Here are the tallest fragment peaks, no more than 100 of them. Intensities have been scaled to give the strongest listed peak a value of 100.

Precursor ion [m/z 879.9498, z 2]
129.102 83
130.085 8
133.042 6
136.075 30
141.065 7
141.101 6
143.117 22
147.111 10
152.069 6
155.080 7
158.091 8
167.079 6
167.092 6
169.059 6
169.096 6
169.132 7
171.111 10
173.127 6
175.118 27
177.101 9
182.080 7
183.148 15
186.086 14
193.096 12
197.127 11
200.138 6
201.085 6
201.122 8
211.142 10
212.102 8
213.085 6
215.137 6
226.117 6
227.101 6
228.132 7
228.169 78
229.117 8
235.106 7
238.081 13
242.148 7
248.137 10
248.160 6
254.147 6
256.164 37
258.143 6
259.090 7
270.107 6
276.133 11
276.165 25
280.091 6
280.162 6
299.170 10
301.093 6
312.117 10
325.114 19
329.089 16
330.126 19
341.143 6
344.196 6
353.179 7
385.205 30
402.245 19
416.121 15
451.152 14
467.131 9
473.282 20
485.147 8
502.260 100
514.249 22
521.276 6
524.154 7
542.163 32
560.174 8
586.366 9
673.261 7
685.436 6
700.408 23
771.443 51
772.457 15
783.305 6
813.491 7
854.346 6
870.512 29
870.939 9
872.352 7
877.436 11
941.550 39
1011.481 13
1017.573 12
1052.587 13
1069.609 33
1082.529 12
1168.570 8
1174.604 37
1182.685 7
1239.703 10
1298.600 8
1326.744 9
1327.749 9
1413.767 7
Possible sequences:
1. (cam)-QC(cam)SSGLQAVANIAGGIR (70%)
Measured neutral mass: 1757.885 Da
Peak labels:
771.443	y8
941.550	y10
1069.609	y11
870.512	y9
175.118	y1
700.408	y7
473.282	y5
402.245	y4
329.089	b2-NH3
416.121	b3-NH3
186.086	b1
1052.587	y11-NH3
1239.703	y13
299.170	internal-GLQ
870.939	p-H2O 2+
1327.749	y14 isotope
586.366	y6
1326.744	y14
560.174	b5-NH3
158.091	a1
1182.685	y12
872.352	b8-NH3
673.261	b6-NH3
228.132	internal-GGI
242.148	internal-AVA
1413.767	y15
258.143	internal-SGL
133.042	Imm-C(cam)

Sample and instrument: Sample details: genotype: wild type. The sample was digested using trypsin. Dissociation method: HCD.